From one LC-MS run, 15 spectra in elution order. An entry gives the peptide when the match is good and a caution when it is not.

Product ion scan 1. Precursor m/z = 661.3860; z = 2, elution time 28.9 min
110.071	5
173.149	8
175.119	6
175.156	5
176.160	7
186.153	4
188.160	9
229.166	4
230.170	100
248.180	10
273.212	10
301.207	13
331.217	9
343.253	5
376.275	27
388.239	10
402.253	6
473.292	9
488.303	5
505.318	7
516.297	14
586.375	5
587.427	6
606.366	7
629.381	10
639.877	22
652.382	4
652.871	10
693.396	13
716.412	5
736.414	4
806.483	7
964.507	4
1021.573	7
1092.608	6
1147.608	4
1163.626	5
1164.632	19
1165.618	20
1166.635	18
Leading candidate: (+229.16)-ASQLSTEK(+229.16) (99%)
Neutral mass: 1320.757 Da
Fragment annotation:
230.17 → intact tag
273.21 → a1
301.21 → b1
376.28 → y1
388.24 → b2
488.30 → a3
505.32 → y2
516.30 → b3
606.37 → y3
629.38 → b4
652.38 → p-H2O^2
652.87 → p-NH3^2
693.40 → y4
716.41 → b5
806.48 → y5
1021.57 → y7

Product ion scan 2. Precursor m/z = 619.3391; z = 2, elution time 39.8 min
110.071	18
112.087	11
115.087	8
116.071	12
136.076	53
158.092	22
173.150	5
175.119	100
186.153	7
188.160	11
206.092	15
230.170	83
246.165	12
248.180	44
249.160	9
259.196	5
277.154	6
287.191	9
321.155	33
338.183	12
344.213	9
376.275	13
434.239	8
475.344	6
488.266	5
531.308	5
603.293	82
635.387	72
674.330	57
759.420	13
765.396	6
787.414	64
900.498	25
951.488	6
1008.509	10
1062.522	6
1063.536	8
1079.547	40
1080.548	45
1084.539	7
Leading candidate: (+229.16)-GGSGDALLYR (99%)
Neutral mass: 1236.664 Da
Fragment annotation:
112.09 → Imm-R-NH3
136.08 → Imm-Y
158.09 → y1-NH3
175.12 → y1
230.17 → intact tag
249.16 → LY-CO internal
259.20 → a1
277.15 → LY internal
287.19 → b1
321.16 → y2-NH3
338.18 → y2
344.21 → b2
434.24 → y3-NH3
488.27 → b4
603.29 → b5
635.39 → y5
674.33 → b6
759.42 → a7
787.41 → b7
900.50 → b8
951.49 → y9

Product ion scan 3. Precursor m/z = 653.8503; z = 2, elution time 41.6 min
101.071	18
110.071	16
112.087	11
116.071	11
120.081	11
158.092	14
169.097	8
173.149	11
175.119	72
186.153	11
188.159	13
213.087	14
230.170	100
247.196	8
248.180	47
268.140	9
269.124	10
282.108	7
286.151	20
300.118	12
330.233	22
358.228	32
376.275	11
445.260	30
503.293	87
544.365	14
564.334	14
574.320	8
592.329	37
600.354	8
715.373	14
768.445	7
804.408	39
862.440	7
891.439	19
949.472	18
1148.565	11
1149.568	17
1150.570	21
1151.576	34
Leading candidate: (+229.16)-QSFPDSLQR (99%)
Neutral mass: 1305.686 Da
Fragment annotation:
101.07 → Imm-Q
112.09 → Imm-R-NH3
120.08 → Imm-F
158.09 → y1-NH3
175.12 → y1
213.09 → PD internal
230.17 → intact tag
282.11 → PDS-H2O internal
286.15 → y2-NH3
300.12 → PDS internal
330.23 → a1
358.23 → b1
445.26 → b2
503.29 → y4
564.33 → a3
574.32 → b3-H2O
592.33 → b3
715.37 → y6
804.41 → b5
862.44 → y7
891.44 → b6
949.47 → y8

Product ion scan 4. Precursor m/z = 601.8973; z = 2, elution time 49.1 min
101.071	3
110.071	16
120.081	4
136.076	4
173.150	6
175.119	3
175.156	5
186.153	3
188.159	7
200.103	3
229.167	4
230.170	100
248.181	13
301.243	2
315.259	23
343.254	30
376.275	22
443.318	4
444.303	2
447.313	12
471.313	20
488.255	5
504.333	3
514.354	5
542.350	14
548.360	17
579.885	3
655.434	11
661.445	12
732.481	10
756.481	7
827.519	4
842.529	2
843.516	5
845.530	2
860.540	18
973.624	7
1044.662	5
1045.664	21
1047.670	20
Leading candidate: (+229.16)-IQALTAK(+229.16) (70%) / (+229.16)-LQALTAK(+229.16) (30%)
Neutral mass: 1201.780 Da
Fragment annotation for the leading candidate:
101.07 → Imm-Q
200.10 → QA internal
230.17 → intact tag
315.26 → a1
343.25 → b1
376.28 → y1
443.32 → a2
447.31 → y2
471.31 → b2
514.35 → a3
542.35 → b3
548.36 → y3
655.43 → b4
661.45 → y4
732.48 → y5
756.48 → b5
827.52 → b6
842.53 → y6-H2O
843.52 → y6-NH3
860.54 → y6

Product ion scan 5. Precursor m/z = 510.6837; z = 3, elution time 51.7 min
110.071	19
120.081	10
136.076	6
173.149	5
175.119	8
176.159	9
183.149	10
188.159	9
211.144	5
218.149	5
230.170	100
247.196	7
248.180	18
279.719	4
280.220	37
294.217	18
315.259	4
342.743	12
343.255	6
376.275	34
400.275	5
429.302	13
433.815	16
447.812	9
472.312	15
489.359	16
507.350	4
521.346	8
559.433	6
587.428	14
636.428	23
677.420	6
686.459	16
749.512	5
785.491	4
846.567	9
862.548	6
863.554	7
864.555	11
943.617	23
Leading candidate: (+229.16)-K(+229.16)PPIFLK(+229.16) (99%)
Neutral mass: 1529.029 Da
Fragment annotation:
120.08 → Imm-F
230.17 → intact tag
294.22 → b1^2
342.74 → b2^2
376.28 → y1
447.81 → b4^2
472.31 → y6^2
489.36 → y2
521.35 → b5^2
559.43 → a1
587.43 → b1
636.43 → y3
749.51 → y4
846.57 → y5
943.62 → y6

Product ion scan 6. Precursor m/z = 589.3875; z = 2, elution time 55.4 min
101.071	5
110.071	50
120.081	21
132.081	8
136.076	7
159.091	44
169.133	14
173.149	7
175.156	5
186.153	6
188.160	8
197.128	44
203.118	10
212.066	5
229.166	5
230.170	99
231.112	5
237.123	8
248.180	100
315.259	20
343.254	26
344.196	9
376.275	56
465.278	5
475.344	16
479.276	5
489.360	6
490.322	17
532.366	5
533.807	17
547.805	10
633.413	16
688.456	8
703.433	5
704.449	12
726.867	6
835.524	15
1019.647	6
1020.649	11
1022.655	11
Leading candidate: (+229.16)-IFVGGVK(+229.16) (98%)
Neutral mass: 1176.760 Da
Fragment annotation:
120.08 → Imm-F
230.17 → intact tag
315.26 → a1
343.25 → b1
376.28 → y1
475.34 → y2
490.32 → b2
532.37 → y3
688.46 → y5
703.43 → b5
835.52 → y6

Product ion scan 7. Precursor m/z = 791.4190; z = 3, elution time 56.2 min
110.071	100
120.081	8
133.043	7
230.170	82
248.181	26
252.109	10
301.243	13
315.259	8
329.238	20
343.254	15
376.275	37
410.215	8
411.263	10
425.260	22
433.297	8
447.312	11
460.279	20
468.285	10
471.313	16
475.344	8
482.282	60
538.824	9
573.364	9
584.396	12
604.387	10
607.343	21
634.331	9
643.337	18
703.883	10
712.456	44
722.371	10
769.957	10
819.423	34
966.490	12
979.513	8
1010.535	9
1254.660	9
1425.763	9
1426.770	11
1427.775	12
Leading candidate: (+229.16)-IQLQHNISAGDFPDC(+57.02)AK(+229.16) (99%)
Neutral mass: 2371.235 Da
Fragment annotation:
110.07 → Imm-H
120.08 → Imm-F
133.04 → Imm-C(cam)
230.17 → intact tag
252.11 → HN internal
315.26 → a1
343.25 → b1
376.28 → y1
410.22 → y5^2
425.26 → b5^2
447.31 → y2
471.31 → b2
482.28 → b6^2
538.82 → b7^2
584.40 → b3
607.34 → y3
703.88 → b11^2
712.46 → b4
722.37 → y4
819.42 → y5
966.49 → y6

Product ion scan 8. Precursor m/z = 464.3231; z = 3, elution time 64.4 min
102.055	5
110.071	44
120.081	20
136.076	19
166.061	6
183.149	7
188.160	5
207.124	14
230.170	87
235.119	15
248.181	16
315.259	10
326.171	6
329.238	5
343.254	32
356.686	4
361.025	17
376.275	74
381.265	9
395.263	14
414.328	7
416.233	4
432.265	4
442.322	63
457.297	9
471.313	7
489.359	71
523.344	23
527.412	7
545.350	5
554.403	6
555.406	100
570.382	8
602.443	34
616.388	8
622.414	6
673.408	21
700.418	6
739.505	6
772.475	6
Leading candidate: (+229.16)-LVIPHLLK(+229.16) (99%)
Neutral mass: 1389.947 Da
Fragment annotation:
110.07 → Imm-H
207.12 → PH-CO internal
230.17 → intact tag
235.12 → PH internal
315.26 → a1
343.25 → b1
376.28 → y1
395.26 → b5^2
414.33 → a2
442.32 → b2
489.36 → y2
527.41 → a3
555.41 → b3
602.44 → y3
739.51 → y4

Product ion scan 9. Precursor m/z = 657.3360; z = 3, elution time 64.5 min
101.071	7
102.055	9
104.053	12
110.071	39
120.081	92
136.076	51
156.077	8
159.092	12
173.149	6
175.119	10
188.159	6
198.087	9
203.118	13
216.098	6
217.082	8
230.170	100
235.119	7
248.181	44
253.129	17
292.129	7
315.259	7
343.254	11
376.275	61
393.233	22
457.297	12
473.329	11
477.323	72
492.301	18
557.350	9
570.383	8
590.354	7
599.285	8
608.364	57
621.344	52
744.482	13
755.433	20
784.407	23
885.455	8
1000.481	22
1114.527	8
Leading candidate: (+229.16)-YVEYTDNTFMTK(+229.16) (99%)
Neutral mass: 1968.986 Da
Fragment annotation:
102.06 → Imm-E
104.05 → Imm-M
120.08 → Imm-F
136.08 → Imm-Y
198.09 → NT-H2O internal
216.10 → NT internal
217.08 → TD internal
230.17 → intact tag
376.28 → y1
393.23 → b1
477.32 → y2
492.30 → b2
590.35 → y3-H2O
608.36 → y3
621.34 → b3
755.43 → y4
784.41 → b4
885.46 → b5
1000.48 → b6
1114.53 → b7

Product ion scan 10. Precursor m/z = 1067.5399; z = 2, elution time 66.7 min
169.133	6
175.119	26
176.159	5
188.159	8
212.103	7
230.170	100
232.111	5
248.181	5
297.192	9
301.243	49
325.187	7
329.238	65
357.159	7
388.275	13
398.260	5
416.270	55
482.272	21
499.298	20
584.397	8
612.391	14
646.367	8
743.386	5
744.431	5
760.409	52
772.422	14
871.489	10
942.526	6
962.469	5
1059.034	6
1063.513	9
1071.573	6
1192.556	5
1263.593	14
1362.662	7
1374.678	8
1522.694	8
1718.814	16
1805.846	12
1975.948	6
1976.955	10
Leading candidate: (+229.16)-VSPVC(+57.02)VAETSDNFPGGLR (99%)
Neutral mass: 2133.065 Da
Fragment annotation:
175.12 → y1
212.10 → PGG internal
230.17 → intact tag
301.24 → a1
325.19 → PGGL internal
329.24 → b1
357.16 → PVC(+57.02) internal
388.28 → a2
398.26 → b2-H2O
416.27 → b2
482.27 → y5-NH3
499.30 → y5
584.40 → a4
612.39 → b4
646.37 → y6
743.39 → y7-NH3
744.43 → a5
760.41 → y7
772.42 → b5
871.49 → b6
942.53 → b7
962.47 → y9
1059.03 → p-NH3^2
1063.51 → y10
1071.57 → b8
1192.56 → y11
1263.59 → y12
1362.66 → y13
1374.68 → b11
1522.69 → y14
1718.81 → y16
1805.85 → y17

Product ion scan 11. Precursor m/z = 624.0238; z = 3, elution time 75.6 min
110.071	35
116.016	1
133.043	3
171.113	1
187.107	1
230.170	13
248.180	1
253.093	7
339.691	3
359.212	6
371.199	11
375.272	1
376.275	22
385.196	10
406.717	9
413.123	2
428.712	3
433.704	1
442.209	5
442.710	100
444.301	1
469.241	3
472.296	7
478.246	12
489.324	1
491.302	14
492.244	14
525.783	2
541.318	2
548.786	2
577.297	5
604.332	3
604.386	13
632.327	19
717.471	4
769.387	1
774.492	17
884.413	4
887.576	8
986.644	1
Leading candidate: (+229.16)-EIC(+57.02)HDVLGLLDK(+229.16) (99%)
Neutral mass: 1869.050 Da
Fragment annotation:
110.07 → Imm-H
133.04 → Imm-C(cam)
171.11 → LG internal
230.17 → intact tag
253.09 → HD internal
359.21 → b1
376.28 → y1
385.20 → b4^2
413.12 → C(+57.02)HD internal
433.70 → b5-H2O^2
442.71 → b5^2
444.30 → a2
472.30 → b2
491.30 → y2
492.24 → b6^2
548.79 → b7^2
577.30 → b8^2
604.33 → a3
604.39 → y3
632.33 → b3
717.47 → y4
769.39 → b4
774.49 → y5
884.41 → b5
887.58 → y6
986.64 → y7

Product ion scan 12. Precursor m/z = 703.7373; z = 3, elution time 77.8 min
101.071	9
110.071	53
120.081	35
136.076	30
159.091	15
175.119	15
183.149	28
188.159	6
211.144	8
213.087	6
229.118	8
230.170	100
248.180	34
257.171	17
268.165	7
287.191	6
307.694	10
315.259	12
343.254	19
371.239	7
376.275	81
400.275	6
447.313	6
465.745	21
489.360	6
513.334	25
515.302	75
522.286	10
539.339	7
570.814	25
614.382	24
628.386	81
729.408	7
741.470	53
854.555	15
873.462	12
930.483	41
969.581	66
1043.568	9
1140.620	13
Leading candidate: (+229.16)-GLDIILDPLGGSDTHK(+229.16) (99%)
Neutral mass: 2108.190 Da
Fragment annotation:
110.07 → Imm-H
183.15 → PL-CO internal
211.14 → PL internal
213.09 → DP internal
229.12 → LD internal
230.17 → intact tag
257.17 → y2^2
268.17 → PLG internal
287.19 → b1
307.69 → y3^2
376.28 → y1
400.28 → b2
465.75 → y7^2
513.33 → y2
515.30 → b3
522.29 → y8^2
570.81 → y9^2
614.38 → y3
628.39 → b4
729.41 → y4
741.47 → b5
854.56 → b6
873.46 → y6
930.48 → y7
969.58 → b7
1043.57 → y8
1140.62 → y9

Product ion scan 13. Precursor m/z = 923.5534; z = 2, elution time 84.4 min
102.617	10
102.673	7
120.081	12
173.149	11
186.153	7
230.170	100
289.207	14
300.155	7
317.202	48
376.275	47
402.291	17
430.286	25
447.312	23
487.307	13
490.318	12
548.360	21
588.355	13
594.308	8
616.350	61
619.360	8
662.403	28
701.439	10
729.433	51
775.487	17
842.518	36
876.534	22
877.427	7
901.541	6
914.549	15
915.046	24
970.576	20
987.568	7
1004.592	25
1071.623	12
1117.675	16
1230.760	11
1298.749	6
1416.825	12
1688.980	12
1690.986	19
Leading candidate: (+229.16)-SIGELIQTLNTAK(+229.16) (99%)
Neutral mass: 1845.092 Da
Fragment annotation:
230.17 → intact tag
289.21 → a1
300.16 → IGE internal
317.20 → b1
376.28 → y1
402.29 → a2
430.29 → b2
447.31 → y2
487.31 → b3
548.36 → y3
588.36 → a4
616.35 → b4
662.40 → y4
701.44 → a5
729.43 → b5
775.49 → y5
842.52 → b6
876.53 → y6
914.55 → p-H2O^2
915.05 → p-NH3^2
970.58 → b7
987.57 → y7-NH3
1004.59 → y7
1071.62 → b8
1117.68 → y8
1230.76 → y9
1298.75 → b10
1416.83 → y11

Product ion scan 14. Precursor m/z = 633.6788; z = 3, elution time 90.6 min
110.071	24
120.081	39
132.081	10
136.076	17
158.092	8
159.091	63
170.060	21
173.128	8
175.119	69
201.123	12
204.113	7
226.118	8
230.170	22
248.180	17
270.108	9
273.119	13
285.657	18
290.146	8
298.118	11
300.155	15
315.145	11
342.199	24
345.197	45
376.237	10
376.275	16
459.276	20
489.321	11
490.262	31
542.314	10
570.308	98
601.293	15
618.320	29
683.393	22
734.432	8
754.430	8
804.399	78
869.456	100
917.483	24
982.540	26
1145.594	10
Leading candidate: (+229.16)-DPQLADLIWQSLDR (99%)
Neutral mass: 1898.015 Da
Fragment annotation:
158.09 → y1-NH3
159.09 → Imm-W
173.13 → SL-CO internal
175.12 → y1
201.12 → SL internal
226.12 → PQ internal
230.17 → intact tag
273.12 → y2-NH3
290.15 → y2
300.16 → LAD internal
315.15 → WQ internal
342.20 → DLI internal
345.20 → b1
490.26 → y4
542.31 → a3
570.31 → b3
601.29 → y5-NH3
618.32 → y5
683.39 → b4
754.43 → b5
804.40 → y6
869.46 → b6
917.48 → y7
982.54 → b7
1145.59 → y9

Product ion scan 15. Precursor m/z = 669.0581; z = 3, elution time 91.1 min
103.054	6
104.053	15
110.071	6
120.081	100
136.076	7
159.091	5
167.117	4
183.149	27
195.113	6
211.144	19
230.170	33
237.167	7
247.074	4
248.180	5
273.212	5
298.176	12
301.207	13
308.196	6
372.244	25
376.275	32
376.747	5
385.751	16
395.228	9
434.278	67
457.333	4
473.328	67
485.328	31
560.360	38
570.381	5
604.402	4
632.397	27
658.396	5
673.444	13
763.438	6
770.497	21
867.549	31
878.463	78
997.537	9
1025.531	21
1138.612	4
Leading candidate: (+229.16)-AALFMDFIPPLSPK(+229.16) (99%)
Neutral mass: 2004.152 Da
Fragment annotation:
104.05 → Imm-M
120.08 → Imm-F
167.12 → PP-CO internal
183.15 → IP-CO internal
195.11 → PP internal
211.14 → IP internal
230.17 → intact tag
237.17 → y2^2
247.07 → MD internal
273.21 → a1
298.18 → PLS internal
301.21 → b1
308.20 → IPP internal
372.24 → b2
376.28 → y1
376.75 → y5-H2O^2
385.75 → y5^2
395.23 → PPLS internal
434.28 → y6^2
457.33 → a3
473.33 → y2
485.33 → b3
560.36 → y3
604.40 → a4
632.40 → b4
673.44 → y4
763.44 → b5
770.50 → y5
867.55 → y6
878.46 → b6
997.54 → a7
1025.53 → b7
1138.61 → b8

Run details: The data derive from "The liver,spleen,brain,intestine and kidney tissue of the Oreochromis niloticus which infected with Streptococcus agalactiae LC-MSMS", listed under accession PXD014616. The material is from Oreochromis niloticus niloticus. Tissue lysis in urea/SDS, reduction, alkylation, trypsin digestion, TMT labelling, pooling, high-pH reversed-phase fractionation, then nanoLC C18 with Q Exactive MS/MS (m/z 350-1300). Sample details: fraction: 10. Protein digestion was performed with trypsin. Measured on Q Exactive (HCD).